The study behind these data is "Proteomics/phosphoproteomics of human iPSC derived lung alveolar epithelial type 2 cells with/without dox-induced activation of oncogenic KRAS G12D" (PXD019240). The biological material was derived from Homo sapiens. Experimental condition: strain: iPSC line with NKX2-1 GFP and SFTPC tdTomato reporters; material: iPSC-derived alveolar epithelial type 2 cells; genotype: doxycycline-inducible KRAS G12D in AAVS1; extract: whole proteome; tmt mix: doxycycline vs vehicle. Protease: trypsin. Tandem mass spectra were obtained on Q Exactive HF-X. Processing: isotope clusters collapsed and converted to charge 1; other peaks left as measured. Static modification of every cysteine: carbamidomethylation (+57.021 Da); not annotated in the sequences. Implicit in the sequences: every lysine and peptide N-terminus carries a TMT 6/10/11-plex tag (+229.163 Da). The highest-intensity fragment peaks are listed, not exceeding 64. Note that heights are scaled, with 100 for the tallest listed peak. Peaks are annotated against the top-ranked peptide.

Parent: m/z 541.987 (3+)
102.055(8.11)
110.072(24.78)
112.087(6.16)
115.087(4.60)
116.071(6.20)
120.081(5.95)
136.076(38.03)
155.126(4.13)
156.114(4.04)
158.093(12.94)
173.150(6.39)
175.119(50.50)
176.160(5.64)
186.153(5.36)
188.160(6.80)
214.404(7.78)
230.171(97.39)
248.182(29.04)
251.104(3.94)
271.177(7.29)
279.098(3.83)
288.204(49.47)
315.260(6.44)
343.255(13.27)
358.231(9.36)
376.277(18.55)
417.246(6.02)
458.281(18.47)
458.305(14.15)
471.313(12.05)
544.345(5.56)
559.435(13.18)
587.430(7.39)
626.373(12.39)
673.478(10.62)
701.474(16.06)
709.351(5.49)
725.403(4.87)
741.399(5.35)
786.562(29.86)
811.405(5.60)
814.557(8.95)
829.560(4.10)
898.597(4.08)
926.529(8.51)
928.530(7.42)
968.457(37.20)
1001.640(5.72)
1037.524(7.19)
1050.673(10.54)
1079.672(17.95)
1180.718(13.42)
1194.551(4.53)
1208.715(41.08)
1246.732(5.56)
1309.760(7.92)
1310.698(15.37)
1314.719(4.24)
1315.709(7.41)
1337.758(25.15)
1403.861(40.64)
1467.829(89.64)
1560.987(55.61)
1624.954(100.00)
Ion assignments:
y1: 175.119
y2: 288.204
y3: 417.246
y5: 709.351
y8: 1037.524
b1: 587.430
b2: 701.474
b3: 814.557
b4^2: 458.305
y1-NH3: 158.093
y2-NH3: 271.177
a1: 559.435
a2: 673.478
a3: 786.562
imm E: 102.055
imm R-NH3: 112.087
imm Y: 136.076
cleaved tag: 230.171
ID: KNITYEELR (confidence 0.99)
Monoisotopic mass: 1622.9398 Da | Backbone bonds with an ion: 7 of 8 | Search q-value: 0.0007 | Residues whose order the peaks leave open: Y5-E6